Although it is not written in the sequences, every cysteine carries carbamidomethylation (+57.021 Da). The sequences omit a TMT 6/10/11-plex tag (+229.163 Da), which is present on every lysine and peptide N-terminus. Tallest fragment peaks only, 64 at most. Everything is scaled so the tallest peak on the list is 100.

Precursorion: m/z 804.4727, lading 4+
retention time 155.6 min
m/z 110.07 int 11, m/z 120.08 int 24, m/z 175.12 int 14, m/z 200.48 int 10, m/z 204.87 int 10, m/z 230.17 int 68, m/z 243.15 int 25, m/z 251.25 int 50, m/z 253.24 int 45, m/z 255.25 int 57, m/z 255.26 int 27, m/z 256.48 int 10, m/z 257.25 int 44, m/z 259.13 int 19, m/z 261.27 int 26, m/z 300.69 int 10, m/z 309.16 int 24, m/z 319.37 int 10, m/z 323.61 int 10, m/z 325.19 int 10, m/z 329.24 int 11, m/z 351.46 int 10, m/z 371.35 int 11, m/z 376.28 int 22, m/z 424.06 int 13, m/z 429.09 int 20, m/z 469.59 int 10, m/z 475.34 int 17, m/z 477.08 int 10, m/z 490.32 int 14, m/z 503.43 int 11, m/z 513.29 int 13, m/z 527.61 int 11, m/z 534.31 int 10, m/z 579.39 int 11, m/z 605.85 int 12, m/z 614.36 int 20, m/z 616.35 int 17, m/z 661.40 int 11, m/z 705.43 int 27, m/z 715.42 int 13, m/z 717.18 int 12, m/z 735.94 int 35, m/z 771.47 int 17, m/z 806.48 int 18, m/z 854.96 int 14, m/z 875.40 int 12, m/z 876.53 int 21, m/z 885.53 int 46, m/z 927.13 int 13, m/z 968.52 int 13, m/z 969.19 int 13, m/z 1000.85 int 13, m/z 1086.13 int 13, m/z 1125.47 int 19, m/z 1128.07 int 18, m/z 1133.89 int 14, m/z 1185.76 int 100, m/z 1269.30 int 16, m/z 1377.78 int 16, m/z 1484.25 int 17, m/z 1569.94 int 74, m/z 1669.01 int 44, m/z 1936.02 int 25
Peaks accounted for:
- y1+ +K, 376.28
- y2+ +V, 475.34
- y4+ +TE, 705.43
- y5+ +T, 806.48
- y9++, 614.36
- b1+ +V, 329.24
- b4+ +ETG, 616.35
- b5+ +V, 715.42
- b7+ +LK, 1185.76
- b10++ +PGM, 735.94
- b11+ +V, 1569.94
- b12+ +V, 1669.01
- b13++ +T, 885.53
- y9-NH3++, 605.85
- b13-H2O++, 876.53
- int. PPN, 309.16
- int. PNL, 325.19
- imm. F, 120.08
- whole tag, 230.17
Hits: {"VETGVLKPGMVVTFAPPNLTTEVK": "99%"}
Modifications: only the fixed ones
Formula: C139[13C]12H251N30[15N]3O40S
Calculated mass: 3213.8655 Da
Matched intensity: 44%
Cleavages seen: 13 of 23
Observed mass: 3213.862 Da
Order not shown by the fragments: E2-G4, L6-K7, P8-M10, F14-A15, P16-L19, T21-E22

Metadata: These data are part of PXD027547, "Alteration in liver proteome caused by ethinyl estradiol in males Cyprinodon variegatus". The sample originates from Cyprinodon variegatus. Recorded for this sample: run type: fraction series; material: liver; sex: male; TMT mix: 5 ethinyl estradiol 100 ng/L pools and 5 solvent control (DMSO) pools; time: 7 days exposure. Protease: trypsin. The data come from LTQ Orbitrap Elite.